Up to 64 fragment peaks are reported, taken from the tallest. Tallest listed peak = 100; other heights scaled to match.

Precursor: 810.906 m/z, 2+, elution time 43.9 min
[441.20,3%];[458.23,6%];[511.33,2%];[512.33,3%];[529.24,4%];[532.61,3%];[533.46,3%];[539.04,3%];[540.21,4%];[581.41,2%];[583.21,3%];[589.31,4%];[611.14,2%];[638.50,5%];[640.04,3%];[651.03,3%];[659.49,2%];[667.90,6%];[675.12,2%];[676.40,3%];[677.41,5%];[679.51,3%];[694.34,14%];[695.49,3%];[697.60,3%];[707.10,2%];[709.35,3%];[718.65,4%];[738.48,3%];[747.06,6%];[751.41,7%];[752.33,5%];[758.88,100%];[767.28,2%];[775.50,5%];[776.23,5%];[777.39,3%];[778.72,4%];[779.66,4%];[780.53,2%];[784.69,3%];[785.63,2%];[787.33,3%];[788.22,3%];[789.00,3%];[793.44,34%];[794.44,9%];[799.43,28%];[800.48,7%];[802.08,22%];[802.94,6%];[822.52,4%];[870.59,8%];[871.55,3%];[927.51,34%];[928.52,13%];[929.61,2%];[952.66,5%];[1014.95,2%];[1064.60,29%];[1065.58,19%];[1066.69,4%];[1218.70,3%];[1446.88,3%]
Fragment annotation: 589.31 (y5), 799.43 (y7 +PL), 870.59 (y8 +A), 927.51 (y9 +G), 1064.60 (y10 +H), 667.90 (y13^2+ +NGV), 458.23 (b5), 694.34 (b7 +VH), 751.41 (b8 +G), 822.52 (b9 +A), 1218.70 (b13), 441.20 (b5-NH3), 540.21 (b6-NH3), 676.40 (b7-H2O), 677.41 (b7-NH3), 529.24 (a6), 802.08 (precursor-H2O^2+), 695.49 (b7 isotope), 800.48 (y7 isotope), 871.55 (y8 isotope), 928.52 (y9 isotope), 1065.58 (y10 isotope)
ID: [Carbamidomethyl]-AGTNGVHGAPLGEVER, probability 45%

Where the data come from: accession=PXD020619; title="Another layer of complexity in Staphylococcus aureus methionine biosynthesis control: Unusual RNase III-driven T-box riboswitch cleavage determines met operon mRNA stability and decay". Sample species: Staphylococcus aureus subsp. aureus str. Newman. Proteins were subjected to digestion with trypsin. Note that fragmentation was by CID. Low-resolution MS/MS; allow 0.5 m/z on fragment masses.